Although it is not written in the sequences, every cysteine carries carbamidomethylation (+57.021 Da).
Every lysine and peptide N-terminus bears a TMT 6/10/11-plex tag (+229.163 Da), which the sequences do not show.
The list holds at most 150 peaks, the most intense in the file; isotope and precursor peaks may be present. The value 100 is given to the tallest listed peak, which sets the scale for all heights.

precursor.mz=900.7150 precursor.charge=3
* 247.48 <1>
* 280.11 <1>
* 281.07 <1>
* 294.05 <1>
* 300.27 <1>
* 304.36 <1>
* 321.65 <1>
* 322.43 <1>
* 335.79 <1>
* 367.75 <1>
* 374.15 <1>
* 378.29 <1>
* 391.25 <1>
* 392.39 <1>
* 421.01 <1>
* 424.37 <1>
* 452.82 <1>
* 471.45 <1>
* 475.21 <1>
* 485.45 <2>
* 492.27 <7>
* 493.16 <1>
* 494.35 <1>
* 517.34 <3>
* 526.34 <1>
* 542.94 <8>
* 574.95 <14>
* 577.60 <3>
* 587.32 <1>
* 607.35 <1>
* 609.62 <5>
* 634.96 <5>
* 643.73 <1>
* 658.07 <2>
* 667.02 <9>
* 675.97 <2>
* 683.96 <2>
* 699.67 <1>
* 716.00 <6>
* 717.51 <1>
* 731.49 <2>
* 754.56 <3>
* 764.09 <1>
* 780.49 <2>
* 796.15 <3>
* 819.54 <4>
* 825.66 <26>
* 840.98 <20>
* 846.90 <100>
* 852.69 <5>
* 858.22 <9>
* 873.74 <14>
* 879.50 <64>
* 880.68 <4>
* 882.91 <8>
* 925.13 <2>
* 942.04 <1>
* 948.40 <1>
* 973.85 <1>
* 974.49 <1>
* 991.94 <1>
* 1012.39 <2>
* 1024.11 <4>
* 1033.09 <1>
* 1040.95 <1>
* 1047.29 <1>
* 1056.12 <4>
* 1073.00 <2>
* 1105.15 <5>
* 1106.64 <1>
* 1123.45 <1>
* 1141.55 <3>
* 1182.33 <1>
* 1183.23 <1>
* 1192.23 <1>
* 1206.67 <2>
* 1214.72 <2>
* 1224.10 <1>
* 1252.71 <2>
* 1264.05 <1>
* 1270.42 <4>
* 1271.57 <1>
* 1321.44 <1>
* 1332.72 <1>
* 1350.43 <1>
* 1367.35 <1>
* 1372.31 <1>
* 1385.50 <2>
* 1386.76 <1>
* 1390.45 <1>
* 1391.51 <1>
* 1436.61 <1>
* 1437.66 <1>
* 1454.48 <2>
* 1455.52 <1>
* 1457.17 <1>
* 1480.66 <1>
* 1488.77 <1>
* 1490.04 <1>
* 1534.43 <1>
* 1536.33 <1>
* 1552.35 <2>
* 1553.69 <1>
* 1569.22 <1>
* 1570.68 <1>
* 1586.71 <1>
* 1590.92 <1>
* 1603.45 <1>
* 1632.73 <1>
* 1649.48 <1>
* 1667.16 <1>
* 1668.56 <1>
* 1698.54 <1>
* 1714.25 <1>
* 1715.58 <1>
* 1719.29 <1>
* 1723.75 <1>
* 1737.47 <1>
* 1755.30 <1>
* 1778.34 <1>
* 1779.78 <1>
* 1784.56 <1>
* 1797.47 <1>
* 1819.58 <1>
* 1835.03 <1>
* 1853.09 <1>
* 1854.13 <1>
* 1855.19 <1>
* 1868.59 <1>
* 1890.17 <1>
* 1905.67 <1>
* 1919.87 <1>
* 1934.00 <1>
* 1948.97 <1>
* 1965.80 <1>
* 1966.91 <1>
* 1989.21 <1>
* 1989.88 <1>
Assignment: KM[Oxidation]LGEDS[Phospho]DEEEEM[Oxidation]DTSER, secure
Modifications: oxidation on M2, phosphorylation on S7 and oxidation on M13 | Molecular formula: C98[13C]8H173N24[15N]2O49PS2 | Calculated mass: 2699.1233 Da | Precursor mass error: -0.0 ppm | Intensity explained: 26% | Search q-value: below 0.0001 | Observed mass: 2699.123 Da
Ions assigned:
492.27,y4
493.16,y4 13C
517.34,b5^2+
574.95,b6^2+
609.62,b7-H3PO4^2+
667.02,b8-H3PO4^2+
716.00,b8^2+
731.49,b9-H3PO4^2+
780.49,b9^2+
796.15,b10-H3PO4^2+
819.54,a3
825.66,y13-H2O^2+ or y13-NH3^2+
925.13,b12-H3PO4^2+
1012.39,y8
1056.12,b14-H3PO4^2+
1105.15,b14^2+
1141.55,y9
1270.42,y10
1271.57,y10 13C
1552.35,y12

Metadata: The sample under study is from Homo sapiens. The study asks which protein expression and phosphorylation changes follow microtubule depolymerization by vincristine in G1-phase primary acute lymphoblastic leukemia cells. Elutriated G1 cells were treated with vehicle or vincristine for 12 h, with or without palbociclib pretreatment to block death induction, in biological triplicate and measured by TMT-multiplexed phosphoproteomics and total proteomics. Sample conditions: strain: ALL-5 primary acute lymphoblastic leukemia cells; material: cells (G1 phase, elutriated); health: acute lymphoblastic leukemia; medium: Iscove's Modified Dulbecco's Medium with supplements; extract: phosphopeptide enriched (TiO2 and Fe-NTA). Proteolytic enzyme: trypsin. Data were collected on Orbitrap Fusion Lumos. Low-resolution MS/MS; allow 0.5 m/z on fragment masses.